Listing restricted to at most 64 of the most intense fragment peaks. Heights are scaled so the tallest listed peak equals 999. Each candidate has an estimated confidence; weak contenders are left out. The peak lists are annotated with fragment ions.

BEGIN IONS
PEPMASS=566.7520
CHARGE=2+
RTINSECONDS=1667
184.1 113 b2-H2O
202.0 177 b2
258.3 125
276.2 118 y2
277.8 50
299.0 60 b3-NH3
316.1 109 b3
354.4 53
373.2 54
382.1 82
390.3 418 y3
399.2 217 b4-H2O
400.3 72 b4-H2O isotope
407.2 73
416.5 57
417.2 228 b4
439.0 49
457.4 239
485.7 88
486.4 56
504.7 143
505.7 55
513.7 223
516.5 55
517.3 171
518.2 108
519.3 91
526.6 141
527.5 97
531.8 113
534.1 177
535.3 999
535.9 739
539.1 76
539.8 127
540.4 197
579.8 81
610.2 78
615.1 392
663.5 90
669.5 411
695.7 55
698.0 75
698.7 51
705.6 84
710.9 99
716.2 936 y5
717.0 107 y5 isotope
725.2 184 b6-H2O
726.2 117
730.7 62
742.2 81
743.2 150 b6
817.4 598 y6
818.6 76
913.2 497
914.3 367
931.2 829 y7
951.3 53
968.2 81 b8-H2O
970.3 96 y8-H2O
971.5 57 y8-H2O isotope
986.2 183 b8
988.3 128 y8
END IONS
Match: [+57.0215]-SGNTYYNEK
Confidence: good, 85%
PTMs: carbamidomethylation on the N-terminus
Formula: C48H69N13O19
Calculated mass: 1131.4833 Da
Precursor mass error: +5.5 ppm
Matched intensity: 41%
Bonds covered: 7 of 8
Measured neutral mass: 1131.489 Da
Residues the ladder does not order: none

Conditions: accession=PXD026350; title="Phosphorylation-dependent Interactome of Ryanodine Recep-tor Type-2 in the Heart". The sample is from Mus musculus. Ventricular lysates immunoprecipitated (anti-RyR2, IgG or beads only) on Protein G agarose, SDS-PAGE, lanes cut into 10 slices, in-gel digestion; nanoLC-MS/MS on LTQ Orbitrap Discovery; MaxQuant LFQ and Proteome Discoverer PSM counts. Protein cleavage by trypsin. The instrument in this experiment was LTQ Orbitrap Discovery; ions were fragmented by CID. The fragment scans are low resolution (about ±0.5 m/z).